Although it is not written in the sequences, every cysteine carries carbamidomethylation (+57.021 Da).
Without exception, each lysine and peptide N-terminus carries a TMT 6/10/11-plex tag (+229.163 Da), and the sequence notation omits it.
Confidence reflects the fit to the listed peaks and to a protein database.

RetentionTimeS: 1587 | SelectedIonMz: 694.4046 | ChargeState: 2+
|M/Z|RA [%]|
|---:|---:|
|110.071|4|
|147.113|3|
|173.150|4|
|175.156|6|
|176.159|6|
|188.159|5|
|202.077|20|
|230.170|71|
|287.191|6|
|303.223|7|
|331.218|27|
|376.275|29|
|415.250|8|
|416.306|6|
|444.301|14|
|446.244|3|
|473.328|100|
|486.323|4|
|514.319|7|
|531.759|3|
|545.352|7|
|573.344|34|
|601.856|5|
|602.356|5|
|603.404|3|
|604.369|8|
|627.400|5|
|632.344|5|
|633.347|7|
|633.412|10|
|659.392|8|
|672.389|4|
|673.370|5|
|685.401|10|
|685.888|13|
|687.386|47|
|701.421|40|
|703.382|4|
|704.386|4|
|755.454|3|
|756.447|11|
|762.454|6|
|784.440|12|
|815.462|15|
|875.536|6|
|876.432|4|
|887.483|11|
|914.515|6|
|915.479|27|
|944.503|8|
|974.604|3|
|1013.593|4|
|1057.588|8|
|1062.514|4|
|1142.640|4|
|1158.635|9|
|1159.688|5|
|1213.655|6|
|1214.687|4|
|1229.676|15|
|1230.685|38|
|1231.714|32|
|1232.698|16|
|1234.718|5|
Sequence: TLENPMPK [confident, 99%]
PTMs: only the fixed ones; Molecular formula: C56[13C]8H108N12[15N]2O17S; Calculated mass: 1386.7947 Da; Share of listed intensity explained: 61%; Backbone bonds with an ion: 7 of 7; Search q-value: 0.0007
Identified fragments: 230.170 is whole tag | 303.223 is a1 | 331.218 is b1 | 376.275 is y1 | 416.306 is a2 | 444.301 is b2 | 473.328 is y2 | 545.352 is a3 | 573.344 is b3 | 604.369 is y3 | 659.392 is a4 | 685.401 is precursor-H2O^2 | 685.888 is precursor-NH3^2 | 687.386 is b4 | 701.421 is y4 | 784.440 is b5 | 815.462 is y5 | 887.483 is a6 | 915.479 is b6 | 944.503 is y6 | 1057.588 is y7
Likely co-fragmented peptide: GQVLEGTVK, charge 2, m/z 694.93; its peaks: 415.250 is b2 | 514.319 is b3 | 627.400 is b4 | 633.412 is y4 | 756.447 is b5 | 762.454 is y5 | 875.536 is y6 | 914.515 is b7 | 974.604 is y7

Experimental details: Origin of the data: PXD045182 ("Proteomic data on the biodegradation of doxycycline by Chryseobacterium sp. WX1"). Sample source (organism): Chryseobacterium sp. P567. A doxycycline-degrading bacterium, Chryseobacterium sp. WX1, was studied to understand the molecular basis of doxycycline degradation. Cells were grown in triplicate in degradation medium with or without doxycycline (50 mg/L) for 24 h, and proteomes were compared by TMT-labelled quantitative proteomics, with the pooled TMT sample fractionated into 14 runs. Experimental condition: strain: WX1; material: cells; time: 24 h; medium: doxycycline degradation medium. The digesting enzyme was trypsin. Spectra were acquired by HCD fragmentation; the instrument was Orbitrap Exploris 480.